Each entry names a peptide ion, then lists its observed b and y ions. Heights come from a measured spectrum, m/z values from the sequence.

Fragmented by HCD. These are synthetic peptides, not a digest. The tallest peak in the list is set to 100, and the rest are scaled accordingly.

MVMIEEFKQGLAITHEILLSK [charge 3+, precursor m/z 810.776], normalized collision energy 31
147.11:14 y1
231.12:100 b2
234.14:29 y2
347.23:14 y3
362.16:54 b3
420.25:7 y7(2+)
460.31:12 y4
470.78:12 y8(2+)
475.24:8 b4
527.32:5 y9(2+)
562.84:5 y10(2+)
573.40:10 y5
647.89:7 y12(2+)
702.44:5 y6
711.92:6 y13(2+)
775.97:15 y14(2+)
839.50:22 y7
849.50:23 y15(2+)
914.02:17 y16(2+)
929.47:12 b16(2+)
940.55:35 y8
978.54:54 y17(2+)
1035.09:46 y18(2+)
1053.63:13 y9
1100.61:68 y19(2+)
1124.67:21 y10
1150.14:10 y20(2+)
1193.57:6 b10
1294.77:18 y12
1377.69:8 b12
1422.83:7 y13

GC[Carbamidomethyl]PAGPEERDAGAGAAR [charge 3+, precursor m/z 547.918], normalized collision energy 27
175.12:1 y1
218.06:10 b2
315.11:1 b3
374.21:1 y4
386.15:1 b4
422.72:1 y9(2+)
443.17:1 b5
445.25:1 y5
487.24:2 y10(2+)
502.27:1 y6
551.77:1 y11(2+)
573.31:1 y7
600.29:5 y12(2+)
628.80:15 y13(2+)
664.32:8 y14(2+)
688.34:1 y8
712.85:100 y15(2+)

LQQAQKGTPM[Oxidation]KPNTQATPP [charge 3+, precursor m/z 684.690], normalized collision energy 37
116.07:12 y1
213.12:100 y2
242.15:13 b2
314.17:1 y3
370.21:7 b3
441.25:2 b4
569.30:3 b5
599.30:1 y11(2+)
614.31:2 y6
614.33:2 b11(2+)
697.40:1 b6
754.42:2 b7
855.47:6 b8
1099.56:1 b10

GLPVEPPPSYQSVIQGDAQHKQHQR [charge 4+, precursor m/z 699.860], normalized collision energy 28
171.11:6 b2
175.12:7 y1
268.17:9 b3
303.18:4 y2
367.23:5 b4
383.20:6 y9(3+)
417.23:2 y6(2+)
440.24:4 y3
444.89:2 y11(3+)
482.58:10 y12(3+)
496.28:17 b5
515.61:2 y13(3+)
516.78:7 y8(2+)
544.62:2 y14(3+)
568.30:7 y4
574.29:4 y9(2+)
587.30:6 y15(3+)
602.80:40 y10(2+)
666.83:40 y11(2+)
696.39:5 y5
703.02:9 y18(3+)
723.37:88 y12(2+)
735.37:32 y19(3+)
767.72:100 y20(3+)
772.91:26 y13(2+)
810.74:2 y21(3+)
816.42:62 y14(2+)
833.45:3 y6
874.47:2 b9
876.11:3 y23(3+)
880.45:17 y15(2+)
961.98:6 y16(2+)
1005.50:3 y17(2+)
1032.54:2 y8
1054.03:13 y18(2+)
1102.55:5 y19(2+)
1151.08:4 y20(2+)
1204.59:2 y10

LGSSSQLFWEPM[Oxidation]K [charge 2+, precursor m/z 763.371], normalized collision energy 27
147.11:10 y1
171.11:16 b2
258.14:10 b3
294.15:7 y2
345.18:3 b4
391.20:100 y3
520.24:33 y4
560.27:11 b6
673.35:10 b7
678.32:4 y11(2+)
706.32:40 y5
820.42:7 b8
853.39:46 y6
966.48:26 y7
1006.50:10 b9
1094.53:11 y8
1135.54:10 b10
1181.57:12 y9
1268.60:6 y10
1412.65:10 y12

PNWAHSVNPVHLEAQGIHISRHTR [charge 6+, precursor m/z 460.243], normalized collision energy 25
207.12:15 y3(2+)
212.10:12 b2
302.84:17 y7(3+)
303.64:18 b5(2+)
347.16:5 b6(2+)
359.54:5 y9(3+)
385.23:21 y6(2+)
413.87:7 b11(3+)
425.91:6 y11(3+)
453.71:28 b8(2+)
453.75:36 y7(2+)
468.92:6 y12(3+)
469.22:6 b4
502.24:21 b9(2+)
506.61:12 y13(3+)
538.81:19 y9(2+)
552.30:100 y14(3+)
579.95:8 b16(3+)
602.84:8 y10(2+)
617.67:19 y16(3+)
638.36:28 y11(2+)
655.69:30 y17(3+)
656.36:17 y5
702.88:33 y12(2+)
759.42:15 y13(2+)
827.95:9 y14(2+)

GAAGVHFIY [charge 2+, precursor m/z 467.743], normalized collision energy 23
129.07:36 b2
182.08:99 y1
200.10:13 b3
257.12:3 b4
295.17:5 y2
320.66:3 b7(2+)
356.19:3 b5
368.19:3 y6(2+)
377.21:5 b8(2+)
403.71:33 y7(2+)
439.23:5 y8(2+)
493.25:3 b6
579.29:9 y4
640.32:18 b7
678.36:7 y5
735.38:40 y6
753.40:100 b8
806.42:70 y7